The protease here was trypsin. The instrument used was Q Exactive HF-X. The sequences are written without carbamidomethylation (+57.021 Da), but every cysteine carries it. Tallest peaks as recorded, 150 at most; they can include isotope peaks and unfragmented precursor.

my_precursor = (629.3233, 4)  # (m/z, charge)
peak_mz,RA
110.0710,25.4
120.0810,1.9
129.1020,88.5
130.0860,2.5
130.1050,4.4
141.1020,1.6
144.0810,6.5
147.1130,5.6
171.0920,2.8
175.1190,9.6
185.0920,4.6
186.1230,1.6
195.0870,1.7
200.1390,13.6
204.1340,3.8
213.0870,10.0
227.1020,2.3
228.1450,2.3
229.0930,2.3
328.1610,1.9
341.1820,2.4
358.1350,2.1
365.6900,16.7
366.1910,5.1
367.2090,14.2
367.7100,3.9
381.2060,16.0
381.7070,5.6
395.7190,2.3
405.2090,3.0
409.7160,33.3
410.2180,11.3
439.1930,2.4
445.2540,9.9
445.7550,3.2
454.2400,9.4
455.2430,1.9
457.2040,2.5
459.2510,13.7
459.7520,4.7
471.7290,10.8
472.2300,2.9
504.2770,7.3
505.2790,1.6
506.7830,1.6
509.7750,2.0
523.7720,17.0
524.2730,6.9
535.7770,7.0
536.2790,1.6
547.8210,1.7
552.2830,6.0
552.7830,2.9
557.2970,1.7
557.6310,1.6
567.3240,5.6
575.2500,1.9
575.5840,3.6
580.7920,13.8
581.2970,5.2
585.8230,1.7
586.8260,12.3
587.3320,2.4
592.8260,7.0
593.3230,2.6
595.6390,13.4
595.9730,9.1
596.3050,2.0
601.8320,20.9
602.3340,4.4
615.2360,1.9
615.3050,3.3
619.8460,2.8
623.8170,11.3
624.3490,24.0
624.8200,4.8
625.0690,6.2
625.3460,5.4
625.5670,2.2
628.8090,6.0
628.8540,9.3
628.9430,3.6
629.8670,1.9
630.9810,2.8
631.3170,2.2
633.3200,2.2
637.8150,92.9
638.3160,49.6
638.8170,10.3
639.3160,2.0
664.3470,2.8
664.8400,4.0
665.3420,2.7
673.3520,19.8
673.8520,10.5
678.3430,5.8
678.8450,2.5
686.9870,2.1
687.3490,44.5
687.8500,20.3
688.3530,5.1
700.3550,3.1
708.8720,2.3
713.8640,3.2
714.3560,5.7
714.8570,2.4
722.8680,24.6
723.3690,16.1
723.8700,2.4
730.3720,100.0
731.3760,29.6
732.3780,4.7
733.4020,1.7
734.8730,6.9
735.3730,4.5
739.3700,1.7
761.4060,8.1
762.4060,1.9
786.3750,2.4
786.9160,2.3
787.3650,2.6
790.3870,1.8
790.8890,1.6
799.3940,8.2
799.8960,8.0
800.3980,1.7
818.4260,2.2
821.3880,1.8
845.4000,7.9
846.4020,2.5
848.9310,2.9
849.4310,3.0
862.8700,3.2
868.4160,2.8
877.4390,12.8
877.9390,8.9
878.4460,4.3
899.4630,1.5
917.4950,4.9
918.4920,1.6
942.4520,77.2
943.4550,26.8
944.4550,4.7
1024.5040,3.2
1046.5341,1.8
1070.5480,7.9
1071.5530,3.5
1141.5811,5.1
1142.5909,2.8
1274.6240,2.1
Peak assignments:
| m/z | ion |
|---|---|
| 175.1190 | y1 +R |
| 405.2090 | y3 +TE |
| 504.2770 | y4 +V |
| 633.3200 | y5 +E |
| 730.3720 | y6 +P |
| 365.6900 | y6^2 |
| 845.4000 | y7 +D |
| 942.4520 | y8 +P |
| 471.7290 | y8^2 |
| 1070.5480 | y9 +K |
| 535.7770 | y9^2 |
| 1141.5811 | y10 +A |
| 734.8730 | y14^2 |
| 799.3940 | y15^2 +E |
| 848.9310 | y16^2 +V |
| 877.4390 | y17^2 +G |
| 630.9810 | y18^3 +H |
| 228.1450 | b2 +RA |
| 454.2400 | b4 +PE |
| 567.3240 | b5 +L |
| 624.3490 | b6 +G |
| 761.4060 | b7 +H |
| 381.2060 | b7^2 |
| 818.4260 | b8 +G |
| 409.7160 | b8^2 |
| 917.4950 | b9 +V |
| 459.2510 | b9^2 |
| 1046.5341 | b10 +E |
| 523.7720 | b10^2 |
| 552.2830 | b11^2 +G |
| 580.7920 | b12^2 +G |
| 1274.6240 | b13 +N |
| 637.8150 | b13^2 |
| 687.3490 | b14^2 +V |
| 722.8680 | b15^2 +A |
| 786.9160 | b16^2 +K |
| 557.2970 | b17^3 +P |
| 595.6390 | b18^3 +D |
| 615.3050 | y5-18 |
| 790.3870 | y15-18^2 |
| 678.3430 | b14-18^2 |
| 713.8640 | b15-18^2 |
| 714.3560 | b15-17^2 |
| 625.0690 | precursor-17^4 |
| 185.0920 | internal-PD-28 |
| 195.0870 | internal-GH |
| 200.1390 | internal-AK |
| 213.0870 | internal-PD |
| 227.1020 | internal-PE |
| 229.0930 | internal-GGN |
| 328.1610 | internal-GGNV |
| 341.1820 | internal-KPD |
| 358.1350 | internal-EGGN |
| 110.0710 | imm. H |
| 366.1910 | y6^2 isotope |
| 381.7070 | b7^2 isotope |
| 410.2180 | b8^2 isotope |
| 455.2430 | b4 isotope |
| 459.7520 | b9^2 isotope |
| 472.2300 | y8^2 isotope |
| 505.2790 | y4 isotope |
| 524.2730 | b10^2 isotope |
| 536.2790 | y9^2 isotope |
| 552.7830 | b11^2 isotope |
| 557.6310 | b17^3 isotope |
| 581.2970 | b12^2 isotope |
| 595.9730 | b18^3 isotope |
| 596.3050 | b18^3 2nd isotope |
| 631.3170 | y18^3 isotope |
| 638.3160 | b13^2 isotope |
| 638.8170 | b13^2 2nd isotope |
| 639.3160 | b13^2 3rd isotope |
| 678.8450 | b14-18^2 isotope |
| 687.8500 | b14^2 isotope |
| 688.3530 | b14^2 2nd isotope |
| 714.8570 | b15-17^2 isotope |
| 723.3690 | b15^2 isotope |
| 723.8700 | b15^2 2nd isotope |
| 731.3760 | y6 isotope |
| 732.3780 | y6 2nd isotope |
| 735.3730 | y14^2 isotope |
| 762.4060 | b7 isotope |
| 790.8890 | y15-18^2 isotope |
| 799.8960 | y15^2 isotope |
| 800.3980 | y15^2 2nd isotope |
| 846.4020 | y7 isotope |
| 849.4310 | y16^2 isotope |
| 877.9390 | y17^2 isotope |
| 878.4460 | y17^2 2nd isotope |
| 918.4920 | b9 isotope |
| 943.4550 | y8 isotope |
| 944.4550 | y8 2nd isotope |
| 1071.5530 | y9 isotope |
| 1142.5909 | y10 isotope |
Best hit: RAPELGHGVEGGNVAKPDPEVTER, very strong
Mods: none
Chemical formula: C106H172N34O37
Precursor mass error: +0.7 ppm
Matched intensity: 75%
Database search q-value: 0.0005
Neutral mass: 2513.264 Da
Cleavage: one end was not made by the enzyme
Stretches of unproven order: R1-A2, P3-E4, T22-E23